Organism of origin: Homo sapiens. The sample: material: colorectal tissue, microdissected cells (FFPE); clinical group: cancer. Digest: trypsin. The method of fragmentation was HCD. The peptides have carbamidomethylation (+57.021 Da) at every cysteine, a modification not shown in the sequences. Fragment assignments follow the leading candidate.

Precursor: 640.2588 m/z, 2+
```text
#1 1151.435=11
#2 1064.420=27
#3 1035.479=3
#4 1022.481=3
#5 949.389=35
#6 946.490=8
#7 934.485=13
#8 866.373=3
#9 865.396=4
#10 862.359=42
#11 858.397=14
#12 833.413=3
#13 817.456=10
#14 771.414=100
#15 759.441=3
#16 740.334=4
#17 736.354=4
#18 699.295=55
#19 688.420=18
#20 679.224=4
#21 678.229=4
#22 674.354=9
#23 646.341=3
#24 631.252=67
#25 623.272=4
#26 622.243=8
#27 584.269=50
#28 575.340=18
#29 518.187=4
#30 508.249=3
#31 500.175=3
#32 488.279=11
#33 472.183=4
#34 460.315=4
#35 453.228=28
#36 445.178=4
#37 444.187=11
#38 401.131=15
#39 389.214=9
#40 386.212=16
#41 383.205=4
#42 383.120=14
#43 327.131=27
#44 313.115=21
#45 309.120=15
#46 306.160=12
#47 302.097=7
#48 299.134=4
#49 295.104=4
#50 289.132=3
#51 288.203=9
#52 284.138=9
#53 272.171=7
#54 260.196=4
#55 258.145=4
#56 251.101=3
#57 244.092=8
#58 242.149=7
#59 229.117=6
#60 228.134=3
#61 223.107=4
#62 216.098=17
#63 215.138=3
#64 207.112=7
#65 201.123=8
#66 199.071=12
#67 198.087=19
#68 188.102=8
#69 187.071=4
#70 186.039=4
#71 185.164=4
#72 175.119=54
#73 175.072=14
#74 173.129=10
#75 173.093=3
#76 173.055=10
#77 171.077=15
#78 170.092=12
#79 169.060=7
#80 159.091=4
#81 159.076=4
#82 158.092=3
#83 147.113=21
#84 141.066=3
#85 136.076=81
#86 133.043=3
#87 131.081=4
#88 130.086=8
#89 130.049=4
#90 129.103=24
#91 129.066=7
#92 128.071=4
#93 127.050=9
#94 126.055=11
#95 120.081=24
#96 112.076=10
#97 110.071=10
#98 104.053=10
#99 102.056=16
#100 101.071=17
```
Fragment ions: {"101.071": "a1", "104.053": "immonium M", "120.081": "immonium F", "136.076": "immonium Y", "158.092": "y1-17", "175.119": "y1", "188.102": "a2", "198.087": "b2-18", "199.071": "b2-17", "216.098": "b2", "223.107": "internal SY-28", "251.101": "internal SY", "289.132": "y2-17", "306.160": "y2", "313.115": "b3-18", "401.131": "b4-17", "453.228": "y3", "584.269": "y4", "631.252": "prec-18(2+)", "679.224": "b6-17", "699.295": "y5", "862.359": "y6", "949.389": "y7", "1064.420": "y8"}
ID: QSN(+0.98)SYDMFMR
Confidence: very strong, 99%
Precursor error: +1.7 ppm; Explained intensity: 47%; Protein: Aspartate--tRNA ligase, cytoplasmic (DARS1, P14868); Location: 412-421; Residues whose order the peaks leave open: Q1-S2